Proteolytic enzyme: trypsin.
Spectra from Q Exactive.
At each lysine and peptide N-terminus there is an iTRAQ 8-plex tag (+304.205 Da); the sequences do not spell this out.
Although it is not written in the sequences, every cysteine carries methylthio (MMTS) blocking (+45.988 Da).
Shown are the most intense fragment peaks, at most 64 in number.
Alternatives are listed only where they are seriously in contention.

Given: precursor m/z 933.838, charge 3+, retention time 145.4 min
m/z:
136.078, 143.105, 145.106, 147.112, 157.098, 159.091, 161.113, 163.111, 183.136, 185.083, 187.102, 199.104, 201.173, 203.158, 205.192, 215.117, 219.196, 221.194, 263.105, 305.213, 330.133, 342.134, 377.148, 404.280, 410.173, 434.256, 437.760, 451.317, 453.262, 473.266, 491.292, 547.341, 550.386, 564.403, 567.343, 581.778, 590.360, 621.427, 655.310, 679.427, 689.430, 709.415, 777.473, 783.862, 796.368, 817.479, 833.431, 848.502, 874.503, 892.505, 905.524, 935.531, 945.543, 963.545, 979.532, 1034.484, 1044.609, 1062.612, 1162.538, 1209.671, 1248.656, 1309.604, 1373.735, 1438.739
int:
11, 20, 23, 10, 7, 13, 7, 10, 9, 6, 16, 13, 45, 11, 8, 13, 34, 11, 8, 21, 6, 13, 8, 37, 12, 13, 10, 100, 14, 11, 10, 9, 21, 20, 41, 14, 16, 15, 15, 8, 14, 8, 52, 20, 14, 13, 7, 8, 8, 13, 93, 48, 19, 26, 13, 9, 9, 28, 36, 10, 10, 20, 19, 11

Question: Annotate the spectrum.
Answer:
y1	451.317
y5	905.524
b4	777.473
b2	567.343
b1	404.280
b7	1062.612
b6	963.545
tag ion	305.213
y2	564.403
b6-H2O	945.543
y5++	453.262
b5	892.505
b10	1438.739
immonium Y	136.078
b8	1209.671
y8	1248.656
b7-H2O	1044.609
b5-H2O	874.503
y3	679.427

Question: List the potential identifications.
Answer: VYPLDAVFDNLEDVPEDIK
Confidence: confident, 99%
Also possible: none close